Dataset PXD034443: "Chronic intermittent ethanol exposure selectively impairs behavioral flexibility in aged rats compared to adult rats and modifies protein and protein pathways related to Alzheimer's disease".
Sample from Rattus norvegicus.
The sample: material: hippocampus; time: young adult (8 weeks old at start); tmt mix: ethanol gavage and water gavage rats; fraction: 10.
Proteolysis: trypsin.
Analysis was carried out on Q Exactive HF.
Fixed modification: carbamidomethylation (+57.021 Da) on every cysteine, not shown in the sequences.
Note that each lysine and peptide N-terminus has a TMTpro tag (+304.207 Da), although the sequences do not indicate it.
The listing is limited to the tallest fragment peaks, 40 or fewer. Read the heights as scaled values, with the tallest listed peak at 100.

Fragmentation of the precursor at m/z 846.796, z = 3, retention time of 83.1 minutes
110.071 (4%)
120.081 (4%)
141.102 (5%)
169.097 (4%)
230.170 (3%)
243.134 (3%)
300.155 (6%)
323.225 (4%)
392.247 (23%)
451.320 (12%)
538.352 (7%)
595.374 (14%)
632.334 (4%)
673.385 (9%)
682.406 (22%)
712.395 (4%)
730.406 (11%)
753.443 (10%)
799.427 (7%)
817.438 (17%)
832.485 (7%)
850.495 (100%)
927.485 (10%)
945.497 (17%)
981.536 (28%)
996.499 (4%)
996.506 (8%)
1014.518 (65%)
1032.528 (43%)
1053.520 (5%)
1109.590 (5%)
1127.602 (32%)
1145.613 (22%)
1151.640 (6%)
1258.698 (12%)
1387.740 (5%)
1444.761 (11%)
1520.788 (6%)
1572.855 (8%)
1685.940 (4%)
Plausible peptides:
1) SPPSGSQSLLEGIMPASGSK (confident, 99%)
Molecular formula: C97[13C]14H186N24[15N]4O36S; Calculated mass: 2537.3656 Da; Bond coverage: 17 of 19; Protein's organism: Rattus norvegicus; Observed mass: 2537.366 Da; Order not shown by the fragments: P2-S4
Identified fragments:
* 451.320 = y(1)
* 538.352 = y(2)
* 595.374 = y(3)
* 682.406 = y(4)
* 753.443 = y(5)
* 850.495 = y(6)
* 981.536 = y(7)
* 1151.640 = y(9)
* 392.247 = b(1)
* 673.385 = b(4)
* 730.406 = b(5)
* 817.438 = b(6)
* 945.497 = b(7)
* 1032.528 = b(8)
* 1145.613 = b(9)
* 1258.698 = b(10)
* 1387.740 = b(11)
* 1444.761 = b(12)
* 832.485 = y(6)-H2O
* 632.334 = y(10)-NH3 2+
* 712.395 = b(5)-H2O
* 799.427 = b(6)-H2O
* 927.485 = b(7)-H2O
* 1014.518 = b(8)-H2O
* 1127.602 = b(9)-H2O
* 141.102 = int(PA-CO)
* 169.097 = int(PA)
* 243.134 = int(LE)
* 300.155 = int(LEG)